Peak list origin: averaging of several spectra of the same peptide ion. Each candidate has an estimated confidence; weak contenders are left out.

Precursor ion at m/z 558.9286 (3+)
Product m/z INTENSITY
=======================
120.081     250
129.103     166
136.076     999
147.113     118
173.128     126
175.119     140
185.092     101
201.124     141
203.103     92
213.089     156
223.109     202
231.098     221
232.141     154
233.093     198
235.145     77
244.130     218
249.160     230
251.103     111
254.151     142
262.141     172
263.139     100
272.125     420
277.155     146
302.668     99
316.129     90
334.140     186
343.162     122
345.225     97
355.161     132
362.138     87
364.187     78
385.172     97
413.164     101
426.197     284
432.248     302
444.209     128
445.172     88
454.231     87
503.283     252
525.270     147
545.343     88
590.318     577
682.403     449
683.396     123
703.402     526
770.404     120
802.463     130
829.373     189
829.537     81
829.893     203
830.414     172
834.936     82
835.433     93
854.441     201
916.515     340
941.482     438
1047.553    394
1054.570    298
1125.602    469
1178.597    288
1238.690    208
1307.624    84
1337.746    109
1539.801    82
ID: YSTEM[+15.9949]MNVISAGLDK, probability 75%; or YSTEMM[+15.9949]NVISAGLDK, probability 25%
Too few site-determining ions to place the modification firmly.
From protein: Outer membrane protein assembly factor BamC (bamC, P0A903); Position in protein: 197-211
Assigned peaks for the first candidate:
ion	m/z
Imm-Y	136.076
y6	590.318
y7	703.402
y10	1047.553
y9	916.515
y4	432.248
y5	503.283
y2-H2O	244.130
a2	223.109
b2-H2O	233.093
b3-H2O	334.140
y2	262.141
y1-H2O	129.103
y8	802.463
y1	147.113
b2	251.103

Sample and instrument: Organism(s): Escherichia coli. The fragmentation method was HCD.